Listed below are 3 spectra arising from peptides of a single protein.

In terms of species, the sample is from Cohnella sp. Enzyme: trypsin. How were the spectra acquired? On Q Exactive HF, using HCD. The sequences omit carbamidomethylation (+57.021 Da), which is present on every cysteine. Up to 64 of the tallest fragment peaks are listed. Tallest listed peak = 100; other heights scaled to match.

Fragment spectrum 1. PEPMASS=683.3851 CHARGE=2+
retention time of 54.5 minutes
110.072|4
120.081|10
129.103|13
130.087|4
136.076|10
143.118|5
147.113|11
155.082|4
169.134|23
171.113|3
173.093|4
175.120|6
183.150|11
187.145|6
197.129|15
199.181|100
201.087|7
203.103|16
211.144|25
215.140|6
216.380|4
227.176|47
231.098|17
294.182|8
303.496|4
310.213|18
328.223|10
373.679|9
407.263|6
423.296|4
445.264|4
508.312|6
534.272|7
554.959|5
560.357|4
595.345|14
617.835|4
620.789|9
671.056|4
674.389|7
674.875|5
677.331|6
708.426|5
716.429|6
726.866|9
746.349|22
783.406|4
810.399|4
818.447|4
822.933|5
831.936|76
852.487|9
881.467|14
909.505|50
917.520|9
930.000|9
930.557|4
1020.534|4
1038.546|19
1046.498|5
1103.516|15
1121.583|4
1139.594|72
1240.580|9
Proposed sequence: IITEGGSISTLFK
Posterior probability: 0.99
Alternative assignments: -
Fragment matches: a2 = 199.18 | y11 = 1139.59 | y9 = 909.51 | b2 = 227.18 | y10 = 1038.55 | b3-H2O = 310.21 | internal-TE = 231.10 | internal-TE-CO = 203.10 | internal-IT-H2O = 197.13 | y5 = 595.35 | y1-H2O = 129.10 | y1 = 147.11 | imm F = 120.08 | b3 = 328.22 | y8 = 852.49 | y2 = 294.18 | internal-IT = 215.14 | y3 = 407.26 | internal-IT-CO = 187.15 | y4 = 508.31 | prec-NH3++ = 674.88 | y6 = 708.43 | y1-NH3 = 130.09 | y12-H2O++ = 617.84 | y10-H2O = 1020.53 | y11-H2O = 1121.58

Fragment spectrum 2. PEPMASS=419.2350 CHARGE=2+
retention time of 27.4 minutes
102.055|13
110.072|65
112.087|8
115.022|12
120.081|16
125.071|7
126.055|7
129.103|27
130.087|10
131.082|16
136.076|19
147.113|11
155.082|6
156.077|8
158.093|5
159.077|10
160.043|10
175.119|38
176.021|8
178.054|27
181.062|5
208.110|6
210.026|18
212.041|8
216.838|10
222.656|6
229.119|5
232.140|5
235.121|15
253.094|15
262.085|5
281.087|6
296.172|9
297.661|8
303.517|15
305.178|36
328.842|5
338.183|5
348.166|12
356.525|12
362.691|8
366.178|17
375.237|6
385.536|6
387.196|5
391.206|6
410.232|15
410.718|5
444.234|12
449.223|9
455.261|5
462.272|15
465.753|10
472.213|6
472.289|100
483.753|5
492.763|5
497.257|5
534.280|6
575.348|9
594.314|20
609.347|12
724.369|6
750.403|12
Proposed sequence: LDHPSIR
Posterior probability: 0.99
Alternative assignments: -
Fragment matches: y4 = 472.29 | imm H = 110.07 | y1 = 175.12 | y5++ = 305.18 | b3 = 366.18 | internal-HP = 235.12 | internal-DH = 253.09 | prec-H2O++ = 410.23 | y5 = 609.35 | b3-H2O = 348.17 | y5-H2O++ = 296.17 | y6++ = 362.69 | imm R-NH3 = 112.09 | y6 = 724.37 | y3 = 375.24 | b2 = 229.12 | a3 = 338.18 | y1-NH3 = 158.09 | prec-NH3++ = 410.72 | y4-NH3 = 455.26

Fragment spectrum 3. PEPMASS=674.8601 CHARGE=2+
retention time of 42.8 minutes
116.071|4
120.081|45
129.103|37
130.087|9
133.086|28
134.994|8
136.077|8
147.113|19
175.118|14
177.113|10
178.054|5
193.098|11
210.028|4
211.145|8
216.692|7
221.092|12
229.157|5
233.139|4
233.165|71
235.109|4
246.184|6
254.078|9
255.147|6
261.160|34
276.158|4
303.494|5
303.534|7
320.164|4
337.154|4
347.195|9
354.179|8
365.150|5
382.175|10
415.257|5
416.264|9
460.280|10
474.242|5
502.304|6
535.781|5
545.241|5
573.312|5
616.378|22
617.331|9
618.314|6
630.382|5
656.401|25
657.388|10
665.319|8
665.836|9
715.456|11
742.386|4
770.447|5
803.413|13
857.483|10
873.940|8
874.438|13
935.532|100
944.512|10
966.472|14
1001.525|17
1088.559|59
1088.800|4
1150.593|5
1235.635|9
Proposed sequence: IFSGSSNPVLAEK
Posterior probability: 0.99
Alternative assignments: -
Fragment matches: a2 = 233.17 | y11 = 1088.56 | imm F = 120.08 | y1-H2O = 129.10 | b2 = 261.16 | y6 = 656.40 | y1 = 147.11 | y10 = 1001.53 | y8 = 857.48 | y9 = 944.51 | y4 = 460.28 | y1-NH3 = 130.09 | y3 = 347.20 | y12 = 1235.64 | y12++ = 618.31 | y7 = 770.45 | b5-H2O = 474.24 | y11-H2O++ = 535.78 | internal-FS = 235.11 | y2 = 276.16

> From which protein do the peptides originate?
Ribose-phosphate pyrophosphokinase (prs, A0ABT6TR82, Cohnella hashimotonis).

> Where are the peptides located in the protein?
IFSGSSNPVLAEK (8-20), LDHPSIR (261-267), IITEGGSISTLFK (300-312).

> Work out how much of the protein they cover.
Residues covered: 33; residues in the protein: 316; coverage: 10%.